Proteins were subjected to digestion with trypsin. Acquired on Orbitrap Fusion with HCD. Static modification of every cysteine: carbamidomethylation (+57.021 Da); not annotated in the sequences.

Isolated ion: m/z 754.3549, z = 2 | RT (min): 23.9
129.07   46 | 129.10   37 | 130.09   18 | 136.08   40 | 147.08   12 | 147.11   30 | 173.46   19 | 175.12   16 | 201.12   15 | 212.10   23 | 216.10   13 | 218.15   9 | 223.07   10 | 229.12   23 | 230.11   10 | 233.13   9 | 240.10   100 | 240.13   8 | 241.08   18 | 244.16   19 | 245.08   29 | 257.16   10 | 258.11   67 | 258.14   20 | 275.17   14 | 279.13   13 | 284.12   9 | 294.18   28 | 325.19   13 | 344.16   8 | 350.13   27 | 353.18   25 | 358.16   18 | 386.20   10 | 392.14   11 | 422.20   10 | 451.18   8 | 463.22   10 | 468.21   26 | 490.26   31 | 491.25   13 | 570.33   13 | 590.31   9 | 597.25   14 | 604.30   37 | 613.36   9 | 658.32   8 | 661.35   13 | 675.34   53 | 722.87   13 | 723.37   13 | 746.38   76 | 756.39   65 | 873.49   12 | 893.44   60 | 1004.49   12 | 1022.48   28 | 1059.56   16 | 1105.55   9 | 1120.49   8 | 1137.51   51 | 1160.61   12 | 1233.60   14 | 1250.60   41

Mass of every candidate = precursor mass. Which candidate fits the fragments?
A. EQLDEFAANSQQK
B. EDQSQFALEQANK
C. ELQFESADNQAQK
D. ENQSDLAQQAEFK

Answer A: EQLDEFAANSQQK. In terms of matched b and y ions, the counts are 11 for A, 2 for B, 3 for C and 2 for D.

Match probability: 0.99
Explained peaks:
ion	m/z
y1-H2O	129.10
y1-NH3	130.09
y1	147.11
LD-CO internal	201.12
SQ internal	216.10
LD internal	229.12
a2	230.11
b2-H2O	240.10
b2-NH3	241.08
DE internal	245.08
y2-H2O	257.16
b2	258.11
y2-NH3	258.14
y2	275.17
SQQ internal	344.16
b3-H2O	353.18
LDE internal	358.16
y3-NH3	386.20
DEF internal	392.14
b4-H2O	468.21
y4	490.26
b5-H2O	597.25
y5	604.30
y6-NH3	658.32
y6	675.34
y7	746.38
y8	893.44
y9	1022.48
y10-NH3	1120.49
y10	1137.51
y11	1250.60